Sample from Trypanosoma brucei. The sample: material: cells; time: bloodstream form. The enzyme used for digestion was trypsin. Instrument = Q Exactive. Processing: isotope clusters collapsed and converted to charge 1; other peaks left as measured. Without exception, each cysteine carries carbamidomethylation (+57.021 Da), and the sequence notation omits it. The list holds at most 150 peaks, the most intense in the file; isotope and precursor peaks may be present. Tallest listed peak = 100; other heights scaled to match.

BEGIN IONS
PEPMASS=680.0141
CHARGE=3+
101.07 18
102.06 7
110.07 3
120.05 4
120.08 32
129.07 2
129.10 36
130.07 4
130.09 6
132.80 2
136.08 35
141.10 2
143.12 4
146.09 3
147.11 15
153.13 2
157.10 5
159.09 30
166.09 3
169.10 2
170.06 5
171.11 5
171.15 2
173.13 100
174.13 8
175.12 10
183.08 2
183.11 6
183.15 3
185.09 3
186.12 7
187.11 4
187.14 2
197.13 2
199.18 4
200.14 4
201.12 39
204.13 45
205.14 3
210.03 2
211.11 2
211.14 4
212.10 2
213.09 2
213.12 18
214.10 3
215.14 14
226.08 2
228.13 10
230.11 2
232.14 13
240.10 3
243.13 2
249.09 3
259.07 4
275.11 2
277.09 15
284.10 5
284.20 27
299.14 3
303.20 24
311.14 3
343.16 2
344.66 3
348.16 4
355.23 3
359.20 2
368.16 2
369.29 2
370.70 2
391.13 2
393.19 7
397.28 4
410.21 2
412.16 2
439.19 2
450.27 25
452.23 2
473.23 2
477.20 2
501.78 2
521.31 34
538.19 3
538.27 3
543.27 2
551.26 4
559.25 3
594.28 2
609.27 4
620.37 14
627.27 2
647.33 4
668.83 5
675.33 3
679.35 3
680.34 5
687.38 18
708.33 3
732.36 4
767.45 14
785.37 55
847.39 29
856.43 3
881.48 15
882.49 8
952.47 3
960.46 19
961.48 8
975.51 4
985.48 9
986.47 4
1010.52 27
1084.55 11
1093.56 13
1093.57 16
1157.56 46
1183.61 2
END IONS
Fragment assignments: Q immonium (101.07) | H immonium (110.07) | F immonium (120.08) | W immonium (159.09) | y1 (175.12) | y2 (232.14) | b2-NH3 (284.10) | y6++ (344.66) | y7++ (393.19) | b3-NH3 (412.16) | y4-NH3 (477.20) | y5 (551.26) | y7 (785.37) | y9 (985.48) | y10 (1084.55) | y11 (1183.61)
Putative IDs:
1) WNQQQAVVVSLPHGFDGR (highly likely, 90%)
Mods: none | Chemical formula: C91H136N28O26 | Theoretical neutral mass: 2037.0181 Da | Mass error: +1.2 ppm | Intensity explained: 19% | Measured neutral mass: 2037.020 Da | Order not shown by the fragments: W1-V7, S10-L11, G14-D16